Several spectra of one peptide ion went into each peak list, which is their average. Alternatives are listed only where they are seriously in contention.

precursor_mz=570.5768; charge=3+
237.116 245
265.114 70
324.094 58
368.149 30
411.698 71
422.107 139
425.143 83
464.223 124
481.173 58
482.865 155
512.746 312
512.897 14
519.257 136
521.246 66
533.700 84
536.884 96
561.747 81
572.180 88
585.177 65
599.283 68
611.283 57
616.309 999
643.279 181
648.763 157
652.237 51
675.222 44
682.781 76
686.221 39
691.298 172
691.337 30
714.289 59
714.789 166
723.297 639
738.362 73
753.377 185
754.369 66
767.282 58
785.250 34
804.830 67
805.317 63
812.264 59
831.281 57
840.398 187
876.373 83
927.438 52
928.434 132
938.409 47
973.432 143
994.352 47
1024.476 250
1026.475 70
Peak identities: y4 = 519.257; y5 +P = 616.309; y6 +H = 753.377; y7 +S = 840.398; y8 +S = 927.438; y8(2+) = 464.223; y9 +P = 1024.476; y9(2+) = 512.746; y11(2+) +M(+15.99)N = 643.279; y12(2+) +C(+57.02) = 723.297; y13(2+) +Y = 804.830; y13(3+) = 536.884; b2 +TY = 265.114; b3 +C(+57.02) = 425.143; b4 +M(+15.99) = 572.180; b5 +N = 686.221; y5-NH3 = 599.283; y7-H2O(2+) = 411.698; y11-CH4SO(2+) = 611.283; y12-CH4SO(2+) = 691.298; y12-H2O(2+) = 714.289; y12-NH3(2+) = 714.789; a2 = 237.116; internal YC(+57.02) = 324.094; internal C(+57.02)M(+15.99)N = 422.107; internal YC(+57.02)M(+15.99)N = 585.177; y6 M+1 = 754.369
Suggested sequence: TYC(+57.02)M(+15.99)NPSSHPGWTR (99%)
Modifications: carbamidomethylation on C3 and oxidation on M4; Formula: C72H104N22O23S2; Calculated monoisotopic mass: 1708.7086 Da; Share of listed intensity explained: 73%; Backbone bonds with an ion: 10 of 13; Order not fixed by the main ion series: G11-R14

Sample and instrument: organism=Zea mays. How were the ions fragmented? By CID.